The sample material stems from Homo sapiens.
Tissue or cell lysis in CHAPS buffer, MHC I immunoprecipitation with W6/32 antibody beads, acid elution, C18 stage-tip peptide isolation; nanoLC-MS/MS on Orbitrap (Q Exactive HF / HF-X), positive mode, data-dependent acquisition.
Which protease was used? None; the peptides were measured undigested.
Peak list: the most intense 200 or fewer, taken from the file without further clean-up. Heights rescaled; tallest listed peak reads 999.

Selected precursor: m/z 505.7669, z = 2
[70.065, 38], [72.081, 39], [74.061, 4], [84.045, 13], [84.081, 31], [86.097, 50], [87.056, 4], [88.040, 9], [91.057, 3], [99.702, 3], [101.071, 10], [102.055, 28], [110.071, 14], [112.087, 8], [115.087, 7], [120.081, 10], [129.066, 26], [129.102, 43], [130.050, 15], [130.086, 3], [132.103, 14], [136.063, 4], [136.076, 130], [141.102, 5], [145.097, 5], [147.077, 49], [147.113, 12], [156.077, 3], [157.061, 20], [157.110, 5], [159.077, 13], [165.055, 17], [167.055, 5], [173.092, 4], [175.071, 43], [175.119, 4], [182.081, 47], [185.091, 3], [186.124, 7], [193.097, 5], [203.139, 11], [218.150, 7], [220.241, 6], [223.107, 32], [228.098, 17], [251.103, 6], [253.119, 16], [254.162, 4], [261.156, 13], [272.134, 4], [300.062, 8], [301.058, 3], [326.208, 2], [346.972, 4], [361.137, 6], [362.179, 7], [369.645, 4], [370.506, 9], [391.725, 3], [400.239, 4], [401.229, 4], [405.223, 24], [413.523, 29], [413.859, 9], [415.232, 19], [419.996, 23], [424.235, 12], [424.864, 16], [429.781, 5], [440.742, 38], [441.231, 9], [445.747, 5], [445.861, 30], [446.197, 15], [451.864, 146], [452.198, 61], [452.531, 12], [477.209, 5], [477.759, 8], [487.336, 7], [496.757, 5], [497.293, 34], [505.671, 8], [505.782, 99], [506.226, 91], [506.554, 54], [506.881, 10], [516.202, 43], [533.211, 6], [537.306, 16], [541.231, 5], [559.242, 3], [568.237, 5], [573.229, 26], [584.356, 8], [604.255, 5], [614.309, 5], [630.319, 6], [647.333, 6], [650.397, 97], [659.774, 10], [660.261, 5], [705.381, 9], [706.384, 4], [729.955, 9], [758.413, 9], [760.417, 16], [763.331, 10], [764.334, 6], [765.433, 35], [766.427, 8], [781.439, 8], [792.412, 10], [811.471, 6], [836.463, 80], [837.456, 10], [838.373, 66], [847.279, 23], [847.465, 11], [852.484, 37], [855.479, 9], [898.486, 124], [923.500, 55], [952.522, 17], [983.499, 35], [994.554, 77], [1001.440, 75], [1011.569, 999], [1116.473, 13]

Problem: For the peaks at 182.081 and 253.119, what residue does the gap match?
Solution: They sit 71.038 apart, and that matches alanine (A) (residue mass 71.037).

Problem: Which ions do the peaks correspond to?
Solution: 182.08 (y_1 +Y); 253.12 (y_2 +A); 537.31 (y_4 +RK); 650.40 (y_5 +I); 765.43 (y_6 +D); 836.46 (y_7 +A); 923.50 (y_8 +S); 175.07 (b_2 +SS); 361.14 (b_4 +AD); 630.32 (b_6 +IR); 758.41 (b_7 +K); 415.23 (b_8++ +A); 157.06 (b_2-H2O); 228.10 (b_3-H2O); 147.08 (a_2); 496.76 (precursor-H2O++); 84.08 (K-NH3 immonium); 86.10 (L/I immonium); 88.04 (D immonium); 112.09 (R-NH3 immonium); 136.08 (Y immonium)

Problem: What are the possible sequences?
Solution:
- SSADIRKAY [near certain, 99%]

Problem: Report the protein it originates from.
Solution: DnaJ homolog subfamily C member 1 (DNAJC1, Q96KC8), residues 77 to 85.

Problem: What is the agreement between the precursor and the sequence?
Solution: Referenced to the computed m/z of 505.7669, the error is 0.0 ppm.

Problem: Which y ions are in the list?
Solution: y1, y2, y4, y5, y6, y7 and y8.